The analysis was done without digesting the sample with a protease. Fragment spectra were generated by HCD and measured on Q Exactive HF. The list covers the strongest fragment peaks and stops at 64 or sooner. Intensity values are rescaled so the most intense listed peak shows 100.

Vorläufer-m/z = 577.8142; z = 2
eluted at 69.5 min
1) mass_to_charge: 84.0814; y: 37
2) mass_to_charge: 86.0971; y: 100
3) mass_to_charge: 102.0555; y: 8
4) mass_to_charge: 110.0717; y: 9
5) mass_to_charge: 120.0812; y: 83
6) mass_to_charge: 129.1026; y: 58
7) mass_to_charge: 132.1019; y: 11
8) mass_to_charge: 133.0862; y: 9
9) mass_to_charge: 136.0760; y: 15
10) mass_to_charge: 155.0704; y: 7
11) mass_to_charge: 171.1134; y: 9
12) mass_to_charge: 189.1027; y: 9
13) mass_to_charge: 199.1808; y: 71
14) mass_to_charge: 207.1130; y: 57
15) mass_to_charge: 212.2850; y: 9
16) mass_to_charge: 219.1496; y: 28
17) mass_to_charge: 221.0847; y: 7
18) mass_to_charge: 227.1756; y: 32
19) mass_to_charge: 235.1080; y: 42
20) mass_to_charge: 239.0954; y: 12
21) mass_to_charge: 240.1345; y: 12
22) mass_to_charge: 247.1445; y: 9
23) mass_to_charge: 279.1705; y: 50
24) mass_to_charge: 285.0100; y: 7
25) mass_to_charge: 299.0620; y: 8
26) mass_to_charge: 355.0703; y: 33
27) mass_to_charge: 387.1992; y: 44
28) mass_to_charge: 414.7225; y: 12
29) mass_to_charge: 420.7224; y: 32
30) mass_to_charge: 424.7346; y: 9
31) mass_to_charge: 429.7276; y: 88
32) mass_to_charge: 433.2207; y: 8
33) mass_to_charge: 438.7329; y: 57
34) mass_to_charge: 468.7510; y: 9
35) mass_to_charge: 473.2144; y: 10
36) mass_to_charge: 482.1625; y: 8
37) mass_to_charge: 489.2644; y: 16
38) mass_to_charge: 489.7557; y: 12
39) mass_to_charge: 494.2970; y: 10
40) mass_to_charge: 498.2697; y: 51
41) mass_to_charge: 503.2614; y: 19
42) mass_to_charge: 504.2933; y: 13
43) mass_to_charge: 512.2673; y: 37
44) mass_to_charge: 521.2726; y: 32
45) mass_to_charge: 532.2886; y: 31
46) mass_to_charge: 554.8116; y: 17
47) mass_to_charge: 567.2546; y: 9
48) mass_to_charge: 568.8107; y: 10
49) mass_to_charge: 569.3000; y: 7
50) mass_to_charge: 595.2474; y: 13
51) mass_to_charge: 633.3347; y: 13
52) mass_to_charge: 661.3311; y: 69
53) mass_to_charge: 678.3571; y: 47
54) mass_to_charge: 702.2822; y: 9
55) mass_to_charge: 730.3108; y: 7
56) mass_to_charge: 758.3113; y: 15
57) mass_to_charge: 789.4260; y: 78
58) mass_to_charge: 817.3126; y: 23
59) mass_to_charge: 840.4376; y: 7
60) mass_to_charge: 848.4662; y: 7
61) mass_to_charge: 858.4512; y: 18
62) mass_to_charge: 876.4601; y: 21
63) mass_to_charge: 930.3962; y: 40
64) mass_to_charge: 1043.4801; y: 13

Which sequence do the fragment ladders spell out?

Precursor m/z = 577.8142, charge = 2+, neutral mass = 1153.614 Da.

y ladder as read from the C-terminus, with water plus a proton (19.018) as the base:
y1 132.1019: +113.0841 = L/I
y2 279.1705: +147.0686 = F
y4 494.2970: +215.1265 = a gap that could be K + S
Spacing between the final y ion and MH+: 660.32 = an open gap

We read the b series from the N-terminus, starting from a proton (1.007):
b? 433.2207: +432.2134 = an open gap
b? 532.2886: +99.0679 = V
b? 661.3311: +129.0425 = E
b? 789.4260: +128.0949 = K
b? 876.4601: +87.0341 = S
Between the last b ion and the whole peptide (MH+ - H2O): 260.15 = a gap that could be F + L/I

Result: [432.2134]VEKSFL, incomplete where a mass is shown. L is written for L/I.

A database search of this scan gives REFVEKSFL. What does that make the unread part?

REF weighs 432.212, for the gap of 432.2134.
The peptide's calculated mass is 1153.613 Da.

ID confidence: confident, 99%
What each peak is: 132.1019 y1 +L, 279.1705 y2 +F, 494.2970 y4 +KS, 433.2207 b3 +REF, 532.2886 b4 +V, 661.3311 b5 +E, 789.4260 b6 +K, 876.4601 b7 +S, 438.7329 b7^2, 512.2673 b8^2 +F, 858.4512 b7-H2O, 429.7276 b7-H2O^2, 503.2614 b8-H2O^2, 504.2933 a4, 633.3347 a5, 848.4662 a7, 568.8107 p-H2O^2, 569.3000 p-NH3^2, 207.1130 internal SF-CO, 219.1496 internal FV-CO, 235.1080 internal SF, 247.1445 internal FV, 84.0814 imm(K-NH3), 86.0971 imm(L/I), 102.0555 imm(E), 120.0812 imm(F)